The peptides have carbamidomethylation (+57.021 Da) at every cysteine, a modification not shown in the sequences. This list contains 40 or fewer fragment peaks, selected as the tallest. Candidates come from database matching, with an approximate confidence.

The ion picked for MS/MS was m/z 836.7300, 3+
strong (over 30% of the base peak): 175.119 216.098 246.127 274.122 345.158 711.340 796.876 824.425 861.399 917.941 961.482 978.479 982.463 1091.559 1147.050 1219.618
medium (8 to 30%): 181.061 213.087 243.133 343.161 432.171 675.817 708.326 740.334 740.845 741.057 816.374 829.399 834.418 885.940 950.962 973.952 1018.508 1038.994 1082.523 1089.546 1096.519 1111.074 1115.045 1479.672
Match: SQTDLELEIENM(ox)GAHLNAYTSR
Certainty: 99%
Formula: C104H166N30O40S | Calculated monoisotopic mass: 2507.1598 Da | Precursor error: +3.3 ppm | Bonds covered: 14 of 21 | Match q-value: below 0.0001 | Taxon: Nasonia vitripennis | Order not shown by the fragments: S1-Q2, N11-M12, G13-A14, N17-S21
Fragment matches: 175.12 (y(1)), 216.10 (b(2)), 243.13 (internal LE), 432.17 (b(4)), 675.82 (y(12)++), 711.34 (y(6)), 740.33 (y(13)++), 796.88 (y(14)++), 824.43 (y(7)), 829.40 (y(15)-CH4SO++), 861.40 (y(15)++), 885.94 (y(16)-CH4SO++), 917.94 (y(16)++), 961.48 (y(8)), 973.95 (y(17)-NH3++), 982.46 (y(17)++), 1038.99 (y(18)++), 1089.55 (y(10)), 1096.52 (y(19)++), 1115.05 (y(20)-CH4SO++), 1147.05 (y(20)++), 1479.67 (y(13))

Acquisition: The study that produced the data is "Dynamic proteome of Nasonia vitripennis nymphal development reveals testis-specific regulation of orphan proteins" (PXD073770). The analysed material came from Nasonia vitripennis. The proteins underwent trypsin digestion. The mass spectrometer used for acquisition was Q Exactive HF.